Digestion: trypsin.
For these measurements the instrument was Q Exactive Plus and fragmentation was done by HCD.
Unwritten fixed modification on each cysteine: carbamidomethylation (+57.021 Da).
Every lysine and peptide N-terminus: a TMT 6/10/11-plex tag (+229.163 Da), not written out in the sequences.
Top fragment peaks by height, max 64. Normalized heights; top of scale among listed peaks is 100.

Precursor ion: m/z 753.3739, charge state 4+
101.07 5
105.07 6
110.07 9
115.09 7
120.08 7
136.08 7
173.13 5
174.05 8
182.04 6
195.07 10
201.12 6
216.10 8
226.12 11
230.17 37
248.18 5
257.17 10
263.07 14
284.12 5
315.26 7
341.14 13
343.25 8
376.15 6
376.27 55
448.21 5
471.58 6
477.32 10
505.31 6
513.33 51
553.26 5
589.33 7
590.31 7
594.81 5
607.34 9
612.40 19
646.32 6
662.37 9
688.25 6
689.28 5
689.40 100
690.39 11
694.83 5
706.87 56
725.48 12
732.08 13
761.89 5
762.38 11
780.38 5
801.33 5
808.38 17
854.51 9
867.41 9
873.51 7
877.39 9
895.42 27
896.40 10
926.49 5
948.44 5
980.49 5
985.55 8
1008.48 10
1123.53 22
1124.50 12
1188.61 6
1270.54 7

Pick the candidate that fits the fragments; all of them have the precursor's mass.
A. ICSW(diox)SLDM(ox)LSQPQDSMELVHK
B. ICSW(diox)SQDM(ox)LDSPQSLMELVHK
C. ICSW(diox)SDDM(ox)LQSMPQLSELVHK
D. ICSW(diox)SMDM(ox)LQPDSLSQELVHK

Pick A, ICSW(diox)SLDM(ox)LSQPQDSMELVHK. Matched ions (b and y): 13 for A, 10 for B, 9 for C and 9 for D.

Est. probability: 0.90
Assigned peaks: imm(Q) 101.07 | imm(H) 110.07 | internal SL-CO 173.13 | internal SL 201.12 | internal SQ 216.10 | internal QP 226.12 | whole tag 230.17 | y2++ 257.17 | internal DM(ox) 263.07 | a1 315.26 | internal PQD 341.14 | b1 343.25 | internal LDM(ox) 376.15 | y1 376.27 | y10+++ 471.58 | y2 513.33 | b3 590.31 | y3 612.40 | y10++ 706.87 | y4 725.48 | y11-H2O++ 761.89 | y11-NH3++ 762.38 | b4 808.38 | a5 867.41 | b5-H2O 877.39 | b5 895.42 | y6 985.55 | b7 1123.53